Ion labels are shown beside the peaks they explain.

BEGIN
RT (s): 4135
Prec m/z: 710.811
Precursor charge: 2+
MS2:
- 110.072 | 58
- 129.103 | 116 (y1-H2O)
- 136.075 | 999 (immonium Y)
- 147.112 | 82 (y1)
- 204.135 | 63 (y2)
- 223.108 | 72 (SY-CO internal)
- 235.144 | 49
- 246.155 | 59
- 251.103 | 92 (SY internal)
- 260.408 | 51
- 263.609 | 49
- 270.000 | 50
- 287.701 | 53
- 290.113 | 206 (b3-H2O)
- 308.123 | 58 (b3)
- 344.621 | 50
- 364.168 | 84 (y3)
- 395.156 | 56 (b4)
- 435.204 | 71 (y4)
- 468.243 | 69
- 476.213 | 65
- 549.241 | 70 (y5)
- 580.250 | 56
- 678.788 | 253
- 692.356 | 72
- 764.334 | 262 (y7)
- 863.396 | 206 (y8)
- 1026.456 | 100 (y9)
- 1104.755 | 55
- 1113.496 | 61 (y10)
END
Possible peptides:
  GSYSYVNTNAC(cam)GK | 99%
Modified residues: carbamidomethylation on C11
Protein match: Amine oxidase (TRIADDRAFT_31591, B3S9I2)
Protein positions: 406-418
Residues whose order the peaks leave open: G1-Y3, N7-T8

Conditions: Origin (species): Trichoplax sp. H2. Conditions of this sample: material: whole animals. Peptides were produced with trypsin as the protease. Recorded with HCD fragmentation (instrument: Q Exactive).